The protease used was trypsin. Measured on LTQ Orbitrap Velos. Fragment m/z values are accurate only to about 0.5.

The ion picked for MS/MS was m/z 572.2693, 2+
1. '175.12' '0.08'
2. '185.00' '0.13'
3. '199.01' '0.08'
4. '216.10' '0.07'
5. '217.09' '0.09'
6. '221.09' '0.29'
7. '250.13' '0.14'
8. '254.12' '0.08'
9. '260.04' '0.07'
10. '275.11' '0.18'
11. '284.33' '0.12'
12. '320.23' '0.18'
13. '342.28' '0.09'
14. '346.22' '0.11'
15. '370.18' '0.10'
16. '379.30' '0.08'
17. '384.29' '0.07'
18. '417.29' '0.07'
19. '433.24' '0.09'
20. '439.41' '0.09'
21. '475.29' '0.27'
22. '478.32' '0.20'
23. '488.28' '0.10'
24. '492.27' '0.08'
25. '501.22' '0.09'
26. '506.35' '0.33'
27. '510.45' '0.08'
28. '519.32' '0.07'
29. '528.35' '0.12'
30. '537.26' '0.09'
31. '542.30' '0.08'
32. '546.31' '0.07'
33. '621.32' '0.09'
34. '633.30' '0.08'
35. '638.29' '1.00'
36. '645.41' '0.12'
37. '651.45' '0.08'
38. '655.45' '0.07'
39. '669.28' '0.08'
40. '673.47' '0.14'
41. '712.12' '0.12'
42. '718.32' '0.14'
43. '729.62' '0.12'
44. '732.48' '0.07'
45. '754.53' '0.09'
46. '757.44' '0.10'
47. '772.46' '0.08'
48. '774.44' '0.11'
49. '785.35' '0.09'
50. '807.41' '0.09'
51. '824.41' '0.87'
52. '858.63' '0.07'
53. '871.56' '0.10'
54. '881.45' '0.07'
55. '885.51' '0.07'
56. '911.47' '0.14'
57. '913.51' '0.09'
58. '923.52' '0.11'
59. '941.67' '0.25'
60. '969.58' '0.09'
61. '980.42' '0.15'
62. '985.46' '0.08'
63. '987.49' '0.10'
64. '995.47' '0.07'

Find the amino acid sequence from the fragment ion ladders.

In neutral form, the 2+ precursor at m/z 572.2693 has a mass of 1142.524 Da.

From a start of water plus a proton (19.018), the y ions read from the C-terminal end:
y1 175.12: +156.10 = R
y3 346.22: +171.10 = possibly G + N (order not shown)
y4 475.29: +129.07 = E
y5 638.29: +163.00 = Y
y6 824.41: +186.12 = W
y7 923.52: +99.11 = V
y8 980.42: +56.90 = G
The whole peptide (MH+) lies 163.11 above the last y ion, matching Y

Start at 1.007 (a proton) and follow the b series from the N-terminus:
b2 221.09: +220.08 = possibly G + Y (order not shown)
b3 320.23: +99.14 = V
b4 506.35: +186.12 = W
b5 669.28: +162.93 = Y
b? 969.58: +300.30 = possibly H + Y, or N + W (order not shown)
Beyond the last b ion, up to the whole peptide (MH+, less water): 155.94 = R

Reading, N- to C-terminus: YGVWYE<171.10>R (unresolved stretches are given as masses).

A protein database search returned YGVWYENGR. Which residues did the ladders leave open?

171.10 = NG (calculated 171.064)
Total: 1142.515 Da calculated, 1142.524 Da from the precursor.

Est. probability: 99%
Peak assignments: 175.12: y1, 346.22: y3, 475.29: y4, 638.29: y5, 824.41: y6, 923.52: y7, 980.42: y8, 221.09: b2, 320.23: b3, 506.35: b4, 669.28: b5, 969.58: b8, 621.32: y5-NH3, 807.41: y6-NH3, 488.28: b4-H2O, 651.45: b5-H2O, 478.32: a4